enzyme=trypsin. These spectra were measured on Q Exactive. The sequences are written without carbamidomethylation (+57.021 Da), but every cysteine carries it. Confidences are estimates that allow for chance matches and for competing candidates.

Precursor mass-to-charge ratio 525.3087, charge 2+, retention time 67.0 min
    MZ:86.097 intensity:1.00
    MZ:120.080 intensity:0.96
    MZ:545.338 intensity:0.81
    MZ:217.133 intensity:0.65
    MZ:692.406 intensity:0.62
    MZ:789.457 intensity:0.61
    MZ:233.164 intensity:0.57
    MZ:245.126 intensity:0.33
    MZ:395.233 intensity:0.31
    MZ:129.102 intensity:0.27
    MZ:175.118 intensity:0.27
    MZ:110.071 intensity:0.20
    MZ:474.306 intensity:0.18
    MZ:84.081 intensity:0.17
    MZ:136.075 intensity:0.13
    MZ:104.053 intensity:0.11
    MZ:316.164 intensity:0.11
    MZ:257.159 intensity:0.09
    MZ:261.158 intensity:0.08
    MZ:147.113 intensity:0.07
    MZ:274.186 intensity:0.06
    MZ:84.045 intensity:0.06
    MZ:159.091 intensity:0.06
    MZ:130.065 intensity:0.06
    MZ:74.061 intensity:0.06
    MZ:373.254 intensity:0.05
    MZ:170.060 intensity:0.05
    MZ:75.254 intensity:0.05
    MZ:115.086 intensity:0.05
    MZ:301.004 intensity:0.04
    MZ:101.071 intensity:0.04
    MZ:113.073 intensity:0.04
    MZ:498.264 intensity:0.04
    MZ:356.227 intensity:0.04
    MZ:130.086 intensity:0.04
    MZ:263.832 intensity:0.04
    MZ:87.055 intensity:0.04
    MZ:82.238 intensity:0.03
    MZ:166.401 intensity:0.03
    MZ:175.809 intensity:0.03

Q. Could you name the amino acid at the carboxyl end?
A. Arginine, written R.

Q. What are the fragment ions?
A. 175.118 y1 +R; 274.186 y2 +V; 373.254 y3 +V; 474.306 y4 +T; 545.338 y5 +A; 692.406 y6 +F; 789.457 y7 +P; 395.233 y7++; 261.158 b2 +FL; 257.159 y2-NH3; 356.227 y3-NH3; 233.164 a2; 217.133 PF-CO internal; 245.126 PF internal; 316.164 PFA internal; 74.061 Imm-T; 86.097 Imm-L/I; 120.080 Imm-F

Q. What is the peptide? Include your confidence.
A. FLPFATVVR 99%

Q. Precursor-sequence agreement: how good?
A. Taking 525.3108 as the calculated m/z, the error equals -3.9 ppm.